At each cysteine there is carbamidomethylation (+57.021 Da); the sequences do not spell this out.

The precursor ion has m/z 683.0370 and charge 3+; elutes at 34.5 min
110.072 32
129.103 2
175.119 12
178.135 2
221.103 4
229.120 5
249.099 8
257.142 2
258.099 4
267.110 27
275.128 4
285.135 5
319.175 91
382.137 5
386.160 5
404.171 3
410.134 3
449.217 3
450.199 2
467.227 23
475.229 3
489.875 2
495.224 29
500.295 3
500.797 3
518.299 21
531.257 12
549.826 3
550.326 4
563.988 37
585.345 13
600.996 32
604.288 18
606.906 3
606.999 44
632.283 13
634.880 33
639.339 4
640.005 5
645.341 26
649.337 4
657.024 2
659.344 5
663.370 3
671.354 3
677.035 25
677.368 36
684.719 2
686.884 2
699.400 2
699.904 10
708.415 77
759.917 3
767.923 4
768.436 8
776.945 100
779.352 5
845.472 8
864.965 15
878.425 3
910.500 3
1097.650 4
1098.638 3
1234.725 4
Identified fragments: 110.072 [imm. H] | 175.119 [y1+] | 229.120 [b2+] | 249.099 [int(EH-H2O)] | 257.142 [int(HF-CO)] | 267.110 [int(EH)] | 275.128 [int(HH)] | 285.135 [int(HF)] | 319.175 [y3+] | 382.137 [int(DEH)] | 386.160 [int(EHH-H2O)] | 404.171 [int(EHH)] | 467.227 [a4+] | 475.229 [b8++] | 495.224 [b4+] | 500.295 [y9++] | 500.797 [y9++ 13C] | 531.257 [y5+] | 549.826 [y10++] | 550.326 [y10++ 13C] | 563.988 [y15+++] | 585.345 [y11++] | 604.288 [a5+] | 606.999 [y16+++] | 632.283 [b5+] | 634.880 [y12++] | 645.341 [y17+++] | 677.035 [precursor-H2O+++] | 677.368 [precursor-NH3+++] | 699.904 [y13-NH3++] | 708.415 [y13++] | 768.436 [y14-NH3++] | 776.945 [y14++] | 779.352 [b6+] | 845.472 [y15++] | 864.965 [b15++] | 878.425 [b7+] | 1098.638 [y10+]
Proposed sequence: IDEHHFVAVALRKPDGSR
Match confidence: confident, 99%
Mass error: +6.5 ppm; Taxon: Homo sapiens; Observed mass: 2046.089 Da; Order not fixed by the main ion series: A10-K13, P14-D15, G16-S17

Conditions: The biological material was derived from Homo sapiens. For digestion, trypsin was used. For these spectra the fragmentation method was HCD.